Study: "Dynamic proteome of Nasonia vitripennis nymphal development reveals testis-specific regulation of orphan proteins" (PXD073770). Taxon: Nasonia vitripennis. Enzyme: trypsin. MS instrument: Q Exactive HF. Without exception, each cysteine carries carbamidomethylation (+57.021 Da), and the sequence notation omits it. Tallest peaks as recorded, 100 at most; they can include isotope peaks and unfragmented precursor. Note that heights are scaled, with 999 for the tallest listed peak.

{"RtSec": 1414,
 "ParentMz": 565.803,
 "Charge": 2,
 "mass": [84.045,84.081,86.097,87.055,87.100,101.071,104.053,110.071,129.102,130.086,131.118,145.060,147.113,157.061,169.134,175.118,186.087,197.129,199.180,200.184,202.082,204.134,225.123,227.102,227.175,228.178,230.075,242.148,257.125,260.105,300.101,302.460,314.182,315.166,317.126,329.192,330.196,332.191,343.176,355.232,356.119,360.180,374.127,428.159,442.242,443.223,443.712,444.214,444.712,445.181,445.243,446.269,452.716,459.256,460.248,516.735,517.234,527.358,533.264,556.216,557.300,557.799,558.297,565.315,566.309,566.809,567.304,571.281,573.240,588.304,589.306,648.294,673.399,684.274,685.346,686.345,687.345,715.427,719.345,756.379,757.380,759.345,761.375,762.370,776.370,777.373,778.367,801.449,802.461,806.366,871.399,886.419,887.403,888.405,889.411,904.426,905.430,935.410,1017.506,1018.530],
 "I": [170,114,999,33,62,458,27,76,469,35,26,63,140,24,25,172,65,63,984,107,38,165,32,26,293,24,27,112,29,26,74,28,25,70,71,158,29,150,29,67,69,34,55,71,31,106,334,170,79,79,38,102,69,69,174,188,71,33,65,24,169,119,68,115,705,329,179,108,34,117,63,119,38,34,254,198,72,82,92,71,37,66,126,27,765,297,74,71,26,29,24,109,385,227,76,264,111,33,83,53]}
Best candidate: ILQGMQQQGK (near certain)
Elemental formula: C47H83N15O15S
Theoretical neutral mass: 1129.5914 Da
Organism: Nasonia vitripennis
Precursor neutral mass: 1129.591 Da
Assignments: 84.045 -> immonium Q-NH3, 84.081 -> immonium K-NH3, 86.097 -> immonium L/I, 87.100 -> immonium L/I iso1, 101.071 -> immonium Q, 104.053 -> immonium M, 129.102 -> y1-H2O, 130.086 -> y1-NH3, 147.113 -> y1, 186.087 -> internal QG, 199.180 -> a2, 200.184 -> a2 iso1, 204.134 -> y2, 227.175 -> b2, 228.178 -> b2 iso1, 242.148 -> internal LQ, 257.125 -> internal QQ, 260.105 -> internal MQ, 314.182 -> y3-H2O, 315.166 -> y3-NH3, 317.126 -> internal QGM, 332.191 -> y3, 355.232 -> b3, 360.180 -> y6^2, 442.242 -> y4-H2O, 443.223 -> y4-NH3, 445.181 -> internal QGMQ, 452.716 -> y8^2, 460.248 -> y4, 571.281 -> y5-NH3, 588.304 -> y5, 589.306 -> y5 iso1, 719.345 -> y6, 759.345 -> y7-NH3, 776.370 -> y7, 777.373 -> y7 iso1, 887.403 -> y8-NH3, 888.405 -> y8-NH3 iso1, 889.411 -> y8-NH3 iso2, 904.426 -> y8, 905.430 -> y8 iso1, 1017.506 -> y9
Probable second peptide in the scan: SGGGDAPQMPGR (2+, m/z 565.26): 145.060 -> b2, 175.118 -> y1, 202.082 -> b3, 329.192 -> y3, 374.127 -> b5, 685.346 -> y6, 756.379 -> y7, 871.399 -> y8